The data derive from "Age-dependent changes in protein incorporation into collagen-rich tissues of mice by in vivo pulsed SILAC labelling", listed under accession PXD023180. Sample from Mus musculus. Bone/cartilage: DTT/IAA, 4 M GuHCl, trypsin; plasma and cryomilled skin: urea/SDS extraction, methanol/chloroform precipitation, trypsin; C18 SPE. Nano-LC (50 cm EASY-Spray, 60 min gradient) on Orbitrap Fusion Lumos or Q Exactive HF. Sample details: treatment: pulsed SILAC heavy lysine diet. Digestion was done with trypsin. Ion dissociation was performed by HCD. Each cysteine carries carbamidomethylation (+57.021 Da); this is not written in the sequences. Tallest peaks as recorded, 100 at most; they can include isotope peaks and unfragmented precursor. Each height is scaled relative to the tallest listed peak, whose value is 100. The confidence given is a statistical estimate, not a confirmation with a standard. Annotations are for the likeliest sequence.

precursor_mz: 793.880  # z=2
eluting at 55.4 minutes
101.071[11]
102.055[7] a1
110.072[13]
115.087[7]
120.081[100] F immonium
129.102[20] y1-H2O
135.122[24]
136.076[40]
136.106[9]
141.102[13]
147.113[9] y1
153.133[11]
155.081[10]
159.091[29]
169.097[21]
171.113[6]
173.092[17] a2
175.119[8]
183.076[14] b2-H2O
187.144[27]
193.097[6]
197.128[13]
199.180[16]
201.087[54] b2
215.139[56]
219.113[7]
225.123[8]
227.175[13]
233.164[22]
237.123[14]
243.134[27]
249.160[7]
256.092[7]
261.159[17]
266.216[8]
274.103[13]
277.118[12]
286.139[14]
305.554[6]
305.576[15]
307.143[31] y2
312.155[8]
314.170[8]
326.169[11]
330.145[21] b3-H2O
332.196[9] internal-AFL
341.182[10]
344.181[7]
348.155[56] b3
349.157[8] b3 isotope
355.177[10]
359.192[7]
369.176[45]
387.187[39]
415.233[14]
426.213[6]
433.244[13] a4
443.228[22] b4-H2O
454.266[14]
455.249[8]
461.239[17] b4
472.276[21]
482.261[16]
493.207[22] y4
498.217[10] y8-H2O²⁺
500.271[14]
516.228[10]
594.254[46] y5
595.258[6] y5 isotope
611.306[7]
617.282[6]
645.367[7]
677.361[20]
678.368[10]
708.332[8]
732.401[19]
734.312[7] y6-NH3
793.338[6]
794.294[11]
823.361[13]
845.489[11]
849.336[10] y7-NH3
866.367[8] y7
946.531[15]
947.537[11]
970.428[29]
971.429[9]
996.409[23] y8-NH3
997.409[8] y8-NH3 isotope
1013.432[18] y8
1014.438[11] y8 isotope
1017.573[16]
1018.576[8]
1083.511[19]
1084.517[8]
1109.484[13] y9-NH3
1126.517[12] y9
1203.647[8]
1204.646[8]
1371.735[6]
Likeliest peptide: EAFLLFDR(+0.98)TGECK
Match probability: 90%
Modified residues: citrullination on R8 | Elemental formula: C70H107N17O23S | Share of listed intensity explained: 37% | Backbone bonds with an ion: 9 of 12 | Organism: Mus musculus | Stretches of unproven order: E1-A2, D7-R8, G10-E11